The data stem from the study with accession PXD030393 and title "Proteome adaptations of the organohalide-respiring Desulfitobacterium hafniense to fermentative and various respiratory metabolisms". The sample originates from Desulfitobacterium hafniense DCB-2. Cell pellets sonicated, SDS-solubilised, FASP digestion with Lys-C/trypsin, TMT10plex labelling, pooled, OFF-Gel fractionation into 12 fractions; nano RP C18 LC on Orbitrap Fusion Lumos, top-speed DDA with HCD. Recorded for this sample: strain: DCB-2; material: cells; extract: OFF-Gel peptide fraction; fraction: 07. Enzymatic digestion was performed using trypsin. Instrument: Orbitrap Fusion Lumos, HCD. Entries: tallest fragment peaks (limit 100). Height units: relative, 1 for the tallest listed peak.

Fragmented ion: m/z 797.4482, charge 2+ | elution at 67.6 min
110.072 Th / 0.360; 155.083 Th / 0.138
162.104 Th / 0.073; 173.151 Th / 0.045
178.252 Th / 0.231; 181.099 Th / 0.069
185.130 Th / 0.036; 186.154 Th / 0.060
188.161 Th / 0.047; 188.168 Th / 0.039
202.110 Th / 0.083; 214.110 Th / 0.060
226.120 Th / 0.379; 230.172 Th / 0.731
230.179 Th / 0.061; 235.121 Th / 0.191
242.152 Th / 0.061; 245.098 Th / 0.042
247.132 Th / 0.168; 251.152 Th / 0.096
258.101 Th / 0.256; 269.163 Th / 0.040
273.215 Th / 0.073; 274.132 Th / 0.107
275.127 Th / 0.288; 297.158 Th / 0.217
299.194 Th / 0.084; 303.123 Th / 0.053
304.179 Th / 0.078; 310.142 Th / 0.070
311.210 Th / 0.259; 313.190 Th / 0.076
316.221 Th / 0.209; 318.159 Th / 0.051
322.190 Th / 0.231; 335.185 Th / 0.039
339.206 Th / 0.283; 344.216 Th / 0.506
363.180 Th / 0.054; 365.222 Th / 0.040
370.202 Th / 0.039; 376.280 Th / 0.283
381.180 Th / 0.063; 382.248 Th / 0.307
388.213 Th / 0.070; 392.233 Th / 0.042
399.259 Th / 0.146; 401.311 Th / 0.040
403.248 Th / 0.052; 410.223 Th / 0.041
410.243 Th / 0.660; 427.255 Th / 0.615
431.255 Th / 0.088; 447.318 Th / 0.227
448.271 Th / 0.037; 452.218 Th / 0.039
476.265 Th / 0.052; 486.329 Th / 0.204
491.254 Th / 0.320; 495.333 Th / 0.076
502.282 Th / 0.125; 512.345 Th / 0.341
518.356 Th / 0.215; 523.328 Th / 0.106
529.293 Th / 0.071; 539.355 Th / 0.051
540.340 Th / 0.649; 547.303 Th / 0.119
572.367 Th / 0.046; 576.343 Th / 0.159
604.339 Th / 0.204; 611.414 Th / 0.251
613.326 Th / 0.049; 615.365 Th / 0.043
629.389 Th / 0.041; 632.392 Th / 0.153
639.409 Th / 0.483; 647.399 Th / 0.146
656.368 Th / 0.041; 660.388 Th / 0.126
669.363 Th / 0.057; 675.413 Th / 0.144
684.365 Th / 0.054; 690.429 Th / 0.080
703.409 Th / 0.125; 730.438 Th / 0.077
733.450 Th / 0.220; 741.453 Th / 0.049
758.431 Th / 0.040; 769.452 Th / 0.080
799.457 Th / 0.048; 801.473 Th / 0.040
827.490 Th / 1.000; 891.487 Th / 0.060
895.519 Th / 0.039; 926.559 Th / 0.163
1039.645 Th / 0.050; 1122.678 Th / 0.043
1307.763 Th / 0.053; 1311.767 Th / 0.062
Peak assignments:
376.280: y1
447.318: y2
518.356: y3
647.399: y4
891.487: y6
344.216: b1
491.254: b2
604.339: b3
703.409: b4
629.389: y4-H2O
730.438: y5-CH4SO
827.490: y6-CH4SO
926.559: y7-CH4SO
1039.645: y8-CH4SO
427.255: b2-CH4SO
540.340: b3-CH4SO
639.409: b4-CH4SO
316.221: a1
576.343: a3
675.413: a4
230.172: whole tag
Peptide: (+229.16)-NM(+15.99)IVPM(+15.99)EAAK(+229.16) - confident, 99%
PTMs: a TMT 6/10/11-plex tag on the N-terminus, oxidation on M2, oxidation on M6 and a TMT 6/10/11-plex tag on K10
Calculated mass: 1592.8672 Da
Mass error: +9.2 ppm
Explained intensity: 42%
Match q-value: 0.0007
From protein: Acetyl-CoA carboxylase, biotin carboxyl carrier protein (Dhaf_3508, B8FQ65)
Protein's organism: Desulfitobacterium hafniense
Neutral mass: 1592.882 Da
Stretches of unproven order: P5-M6